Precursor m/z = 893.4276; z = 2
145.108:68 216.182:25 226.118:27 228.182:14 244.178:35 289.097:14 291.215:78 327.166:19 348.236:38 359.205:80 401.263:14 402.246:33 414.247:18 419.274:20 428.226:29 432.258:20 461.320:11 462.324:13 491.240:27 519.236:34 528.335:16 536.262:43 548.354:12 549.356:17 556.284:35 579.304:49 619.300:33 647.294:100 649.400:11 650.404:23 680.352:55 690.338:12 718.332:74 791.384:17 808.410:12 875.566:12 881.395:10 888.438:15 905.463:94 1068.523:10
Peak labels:
145.108 → whole tag
216.182 → a1
226.118 → int. PQ
244.178 → b1
289.097 → int. C[Carbamidomethyl]Q
291.215 → y1
327.166 → int. PQT
359.205 → b2
401.263 → y2-18
402.246 → y2-17
419.274 → y2
491.240 → a3
519.236 → b3
579.304 → y3
619.300 → a4
647.294 → b4
680.352 → y4
690.338 → a5
718.332 → b5
791.384 → y5-17
808.410 → y5
881.395 → b6
888.438 → y6-17
905.463 → y6
1068.523 → y7
Candidate: [iTRAQ4plex]-VDC[Carbamidomethyl]QAYPQTC[Carbamidomethyl]QK[iTRAQ4plex]
Certainty: 0.99
Formula: C69[13C]6H120N20[15N]2O24S2
Calculated mass: 1784.8429 Da
Cleavages seen: 11 of 11
Species: Mus musculus
Precursor neutral mass: 1784.841 Da

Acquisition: Biological source: Mus musculus. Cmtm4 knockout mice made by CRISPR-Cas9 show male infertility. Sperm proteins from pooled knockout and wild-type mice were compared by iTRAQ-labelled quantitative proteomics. Conditions of this sample: material: sperm; itraq mix: Cmtm4 knockout and wild type. Digestion protease: trypsin. Run on Q Exactive.